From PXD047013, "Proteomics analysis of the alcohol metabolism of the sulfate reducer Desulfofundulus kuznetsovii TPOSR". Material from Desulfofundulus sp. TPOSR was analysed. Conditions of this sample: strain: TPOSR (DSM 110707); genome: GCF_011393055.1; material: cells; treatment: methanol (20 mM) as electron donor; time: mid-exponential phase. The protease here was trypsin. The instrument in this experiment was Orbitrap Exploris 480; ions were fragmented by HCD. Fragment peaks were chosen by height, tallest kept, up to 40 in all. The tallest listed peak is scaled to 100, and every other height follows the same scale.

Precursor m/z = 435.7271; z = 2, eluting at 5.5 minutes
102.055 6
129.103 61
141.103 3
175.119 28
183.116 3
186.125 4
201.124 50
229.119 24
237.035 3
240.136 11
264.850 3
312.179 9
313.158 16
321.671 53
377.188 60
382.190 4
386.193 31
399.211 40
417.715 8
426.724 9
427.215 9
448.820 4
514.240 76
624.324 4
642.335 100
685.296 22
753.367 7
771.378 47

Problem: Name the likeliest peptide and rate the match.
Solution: {"VEKDSHR": 0.99}

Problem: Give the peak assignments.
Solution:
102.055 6 immonium E
129.103 61 n/a
141.103 3 n/a
175.119 28 y1+
183.116 3 n/a
186.125 4 n/a
201.124 50 a2+
229.119 24 b2+
237.035 3 n/a
240.136 11 n/a
264.850 3 n/a
312.179 9 y2+
313.158 16 y5-NH3++
321.671 53 y5++
377.188 60 y6-H2O++
382.190 4 y3-NH3+
386.193 31 y6++
399.211 40 y3+
417.715 8 n/a
426.724 9 precursor-H2O++
427.215 9 precursor-NH3++
448.820 4 n/a
514.240 76 y4+
624.324 4 y5-H2O+
642.335 100 y5+
685.296 22 n/a
753.367 7 y6-H2O+
771.378 47 y6+